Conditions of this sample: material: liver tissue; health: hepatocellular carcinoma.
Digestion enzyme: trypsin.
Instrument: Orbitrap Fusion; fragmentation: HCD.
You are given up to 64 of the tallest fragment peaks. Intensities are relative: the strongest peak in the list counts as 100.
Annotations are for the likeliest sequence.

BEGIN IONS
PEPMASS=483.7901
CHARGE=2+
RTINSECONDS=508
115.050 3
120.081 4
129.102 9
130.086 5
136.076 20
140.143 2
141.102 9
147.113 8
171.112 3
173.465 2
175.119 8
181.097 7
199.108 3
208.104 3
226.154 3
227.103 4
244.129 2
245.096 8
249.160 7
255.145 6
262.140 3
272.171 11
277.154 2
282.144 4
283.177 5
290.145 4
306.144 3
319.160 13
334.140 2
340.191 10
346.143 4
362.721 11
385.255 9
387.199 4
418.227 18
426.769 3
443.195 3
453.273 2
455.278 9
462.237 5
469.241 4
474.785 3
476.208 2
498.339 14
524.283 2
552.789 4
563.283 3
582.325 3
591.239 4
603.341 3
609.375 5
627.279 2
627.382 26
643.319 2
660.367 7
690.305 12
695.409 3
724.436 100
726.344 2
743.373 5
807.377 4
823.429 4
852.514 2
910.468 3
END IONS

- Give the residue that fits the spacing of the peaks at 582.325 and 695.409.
  The step is 113.084; leucine or isoleucine (L/I) has residue mass 113.084 and matches it.

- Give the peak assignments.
  - 175.119: y1
- 272.171: y2
- 385.255: y3
- 498.339: y4
- 627.382: y5
- 724.436: y6
- 362.721: y6++
- 469.241: b3
- 582.325: b4
- 695.409: b5
- 255.145: y2-NH3
- 609.375: y5-H2O
- 474.785: parent-H2O++
- 199.108: internal PE-CO
- 227.103: internal PE
- 453.273: internal PEII

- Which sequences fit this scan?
  * K[+114.0429]PEIIPR [99%]

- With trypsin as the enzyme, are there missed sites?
  None.

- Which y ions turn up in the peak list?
  y1, y2, y3, y4, y5 and y6.